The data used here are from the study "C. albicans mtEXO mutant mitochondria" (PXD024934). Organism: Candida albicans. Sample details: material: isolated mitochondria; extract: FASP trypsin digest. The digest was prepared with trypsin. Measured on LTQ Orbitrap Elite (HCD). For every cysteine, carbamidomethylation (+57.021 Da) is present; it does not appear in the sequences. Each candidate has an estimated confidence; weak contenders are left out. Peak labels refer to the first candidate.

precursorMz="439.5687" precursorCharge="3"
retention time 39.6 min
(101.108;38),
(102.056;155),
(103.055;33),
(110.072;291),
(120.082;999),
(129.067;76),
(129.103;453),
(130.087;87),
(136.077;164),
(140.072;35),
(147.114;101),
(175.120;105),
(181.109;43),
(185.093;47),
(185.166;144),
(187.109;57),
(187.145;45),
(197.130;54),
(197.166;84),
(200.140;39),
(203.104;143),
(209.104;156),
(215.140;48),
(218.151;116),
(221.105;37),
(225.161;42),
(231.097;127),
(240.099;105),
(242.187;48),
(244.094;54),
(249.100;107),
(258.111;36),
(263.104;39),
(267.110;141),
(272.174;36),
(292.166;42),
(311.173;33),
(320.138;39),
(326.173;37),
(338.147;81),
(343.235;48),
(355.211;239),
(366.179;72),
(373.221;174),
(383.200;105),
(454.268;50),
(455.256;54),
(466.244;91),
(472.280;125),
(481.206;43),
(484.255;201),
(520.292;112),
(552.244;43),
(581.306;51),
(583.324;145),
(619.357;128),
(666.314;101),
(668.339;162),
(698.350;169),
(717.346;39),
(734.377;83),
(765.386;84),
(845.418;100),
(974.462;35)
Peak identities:
m/z 147.114: y(1) +K
m/z 218.151: y(2) +A
m/z 355.211: y(3) +H
m/z 484.255: y(4) +E
m/z 583.324: y(5) +V
m/z 292.166: y(5)(2+)
m/z 698.350: y(6) +D
m/z 845.418: y(7) +F
m/z 974.462: y(8) +E
m/z 242.187: b(2) +KL
m/z 343.235: b(3) +T
m/z 472.280: b(4) +E
m/z 734.377: b(6) +FD
m/z 129.103: y(1)-H2O
m/z 130.087: y(1)-NH3
m/z 200.140: y(2)-H2O
m/z 466.244: y(4)-H2O
m/z 225.161: b(2)-NH3
m/z 454.268: b(4)-H2O
m/z 455.256: b(4)-NH3
m/z 717.346: b(6)-NH3
m/z 101.108: a(1)
m/z 181.109: int HA-CO
m/z 187.145: int LT-CO
m/z 197.130: int LT-H2O
m/z 203.104: int TE-CO
m/z 209.104: int HA
m/z 215.140: int LT
m/z 231.097: int TE
m/z 249.100: int EH-H2O
m/z 263.104: int FD
m/z 267.110: int EH
m/z 320.138: int EHA-H2O
m/z 338.147: int EHA
m/z 366.179: int VEH
m/z 481.206: int DVEH
m/z 102.056: imm. E
m/z 110.072: imm. H
m/z 120.082: imm. F
Best match: KLTEFDVEHAK
Estimated confidence: very strong, 99%
Modified residues: none; Calculated monoisotopic mass: 1315.6772 Da; Protein: Mitochondrial 37S ribosomal protein MRPS35 (CAALFM_C205300CA, A0A1D8PHE0); Residues: 236-246; Measured neutral mass: 1315.684 Da